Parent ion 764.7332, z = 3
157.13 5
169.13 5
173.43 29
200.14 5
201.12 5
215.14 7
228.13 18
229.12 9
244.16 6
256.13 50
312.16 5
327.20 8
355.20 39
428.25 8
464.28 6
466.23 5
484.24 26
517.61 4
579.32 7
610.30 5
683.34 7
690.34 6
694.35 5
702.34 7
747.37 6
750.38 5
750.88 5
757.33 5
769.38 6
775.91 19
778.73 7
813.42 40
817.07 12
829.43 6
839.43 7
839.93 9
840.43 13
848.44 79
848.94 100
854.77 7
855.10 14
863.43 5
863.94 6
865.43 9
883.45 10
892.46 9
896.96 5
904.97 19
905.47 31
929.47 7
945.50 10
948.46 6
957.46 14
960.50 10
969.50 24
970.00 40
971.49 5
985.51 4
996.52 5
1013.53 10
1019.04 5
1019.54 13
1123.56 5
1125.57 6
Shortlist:
1) (+27.99)-NLVEIPVDENKSIPHDFIGK (very weak, 35%)
Neutral mass: 2291.178 Da
Peak assignments:
157.13 5 ?
169.13 5 ?
173.43 29 ?
200.14 5 ?
201.12 5 SI internal
215.14 7 ?
228.13 18 a2
229.12 9 VE internal
244.16 6 ?
256.13 50 b2
312.16 5 PVD internal
327.20 8 a3
355.20 39 b3
428.25 8 ?
464.28 6 y4
466.23 5 b4-H2O
484.24 26 b4
517.61 4 ?
579.32 7 y5
610.30 5 ?
683.34 7 PVDENK internal
690.34 6 ?
694.35 5 ?
702.34 7 ?
747.37 6 ?
750.38 5 y13(2+)
750.88 5 y13(2+)+i
757.33 5 ?
769.38 6 ?
775.91 19 ?
778.73 7 ?
813.42 40 y7
817.07 12 ?
829.43 6 ?
839.43 7 y15-H2O(2+)
839.93 9 y15-NH3(2+)
840.43 13 y15-NH3(2+)+i
848.44 79 y15(2+)
848.94 100 y15(2+)+i
854.77 7 ?
855.10 14 ?
863.43 5 ?
863.94 6 ?
865.43 9 ?
883.45 10 ?
892.46 9 ?
896.96 5 ?
904.97 19 y16(2+)
905.47 31 y16(2+)+i
929.47 7 ?
945.50 10 ?
948.46 6 ?
957.46 14 ?
960.50 10 y17-H2O(2+)
969.50 24 y17(2+)
970.00 40 y17(2+)+i
971.49 5 ?
985.51 4 ?
996.52 5 y9-NH3
1013.53 10 y9
1019.04 5 y18(2+)
1019.54 13 ?
1123.56 5 ?
1125.57 6 ?

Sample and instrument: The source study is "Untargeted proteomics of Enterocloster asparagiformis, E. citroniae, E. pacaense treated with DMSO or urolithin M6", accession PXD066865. Sample details: material: cell lysate; treatment: vehicle (DMSO); time: 4 h. Proteins were digested with trypsin. Instrument of acquisition: Orbitrap Fusion.